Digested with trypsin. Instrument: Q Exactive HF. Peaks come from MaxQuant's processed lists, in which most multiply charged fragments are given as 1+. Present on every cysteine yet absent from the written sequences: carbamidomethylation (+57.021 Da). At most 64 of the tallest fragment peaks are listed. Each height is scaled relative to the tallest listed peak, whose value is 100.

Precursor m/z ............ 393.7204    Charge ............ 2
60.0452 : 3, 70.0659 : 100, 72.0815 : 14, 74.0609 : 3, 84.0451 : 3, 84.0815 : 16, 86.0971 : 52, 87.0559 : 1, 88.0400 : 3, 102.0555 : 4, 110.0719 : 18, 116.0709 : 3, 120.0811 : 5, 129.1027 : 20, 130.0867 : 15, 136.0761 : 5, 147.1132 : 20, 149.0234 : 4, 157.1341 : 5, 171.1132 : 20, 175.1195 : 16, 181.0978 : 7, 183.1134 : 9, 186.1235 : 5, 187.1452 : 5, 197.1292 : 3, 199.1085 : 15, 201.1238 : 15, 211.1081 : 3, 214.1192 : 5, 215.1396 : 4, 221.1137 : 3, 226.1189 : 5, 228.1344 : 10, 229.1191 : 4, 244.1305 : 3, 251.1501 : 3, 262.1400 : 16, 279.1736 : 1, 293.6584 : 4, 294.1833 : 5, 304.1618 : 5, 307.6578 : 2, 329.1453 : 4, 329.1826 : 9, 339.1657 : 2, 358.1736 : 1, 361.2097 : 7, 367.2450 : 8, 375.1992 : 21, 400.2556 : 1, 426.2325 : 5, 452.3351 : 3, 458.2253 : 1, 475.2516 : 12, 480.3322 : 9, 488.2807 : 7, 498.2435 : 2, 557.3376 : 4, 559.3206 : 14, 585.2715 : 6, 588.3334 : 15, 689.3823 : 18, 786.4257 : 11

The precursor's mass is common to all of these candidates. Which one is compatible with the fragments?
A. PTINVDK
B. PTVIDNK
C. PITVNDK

Candidate A. Compare the matched b and y ions: 8 for A, 4 for B and 4 for C.

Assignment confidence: 99%
Assigned peaks: {"imm P": 70.07, "imm L/I": 86.10, "a2": 171.11, "y1-H2O": 129.10, "y1": 147.11, "y6": 689.38, "y2": 262.14, "imm K-NH3": 84.08, "y1-NH3": 130.09, "b2": 199.11, "y5": 588.33, "imm V": 72.08, "y4": 475.25, "internal-IN": 228.13, "internal-TIN": 329.18, "b2-H2O": 181.10, "y3": 361.21, "b4": 426.23, "internal-NV-CO": 186.12, "b3-H2O": 294.18, "internal-TI-CO": 187.15, "internal-NV": 214.12, "internal-TI": 215.14, "internal-NVD": 329.15, "imm T": 74.06, "y2-H2O": 244.13, "imm D": 88.04, "internal-TI-H2O": 197.13, "y4-NH3": 458.23, "imm N": 87.06}